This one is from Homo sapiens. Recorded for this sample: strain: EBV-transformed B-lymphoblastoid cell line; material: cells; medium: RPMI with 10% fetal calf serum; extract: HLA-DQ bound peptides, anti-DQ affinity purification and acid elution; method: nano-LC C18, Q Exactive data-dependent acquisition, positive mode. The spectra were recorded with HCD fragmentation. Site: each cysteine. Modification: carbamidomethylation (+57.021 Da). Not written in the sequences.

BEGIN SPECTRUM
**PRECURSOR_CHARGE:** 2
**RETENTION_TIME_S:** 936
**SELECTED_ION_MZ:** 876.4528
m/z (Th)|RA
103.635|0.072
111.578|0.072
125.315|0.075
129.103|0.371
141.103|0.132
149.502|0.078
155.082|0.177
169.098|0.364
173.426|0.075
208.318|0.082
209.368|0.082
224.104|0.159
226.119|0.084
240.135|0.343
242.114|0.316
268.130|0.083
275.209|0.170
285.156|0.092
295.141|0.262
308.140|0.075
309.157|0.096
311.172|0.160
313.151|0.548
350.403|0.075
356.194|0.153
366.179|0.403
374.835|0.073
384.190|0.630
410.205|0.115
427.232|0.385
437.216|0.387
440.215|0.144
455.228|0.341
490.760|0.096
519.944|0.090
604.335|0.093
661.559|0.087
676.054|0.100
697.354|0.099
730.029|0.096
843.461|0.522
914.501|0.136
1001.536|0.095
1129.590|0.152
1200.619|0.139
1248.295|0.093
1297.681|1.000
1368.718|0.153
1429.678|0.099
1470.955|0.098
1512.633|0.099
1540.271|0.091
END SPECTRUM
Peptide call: APGSAAPAAGSAPAAAEEKK
Certainty: confident
Mods: none | Elemental formula: C74H122N22O27 | Calculated monoisotopic mass: 1750.8850 Da | Share of listed intensity explained: 79% | Protein: Large ribosomal subunit protein P2 (RPLP2, P05387) | Position in protein: 76-95 | Observed mass: 1750.891 Da | Stretches of unproven order: A1-P2, A9-G10, P13-A15, A16-E18
Fragment annotation: y2 at 275.209, y5 at 604.335, y8 at 843.461, y9 at 914.501, y10 at 1001.536, y12 at 1129.590, y13 at 1200.619, y14 at 1297.681, y15 at 1368.718, b2 at 169.098, b3 at 226.119, b4 at 313.151, b5 at 384.190, b6 at 455.228, y1-18 at 129.103, b4-18 at 295.141, b5-18 at 366.179, b6-18 at 437.216, a2 at 141.103, a4 at 285.156, a5 at 356.194, a6 at 427.232, int(PG) at 155.082, int(PGS-18) at 224.104, int(AAP) at 240.135, int(PGS) at 242.114, int(AAPA) at 311.172, int(PAAAE) at 440.215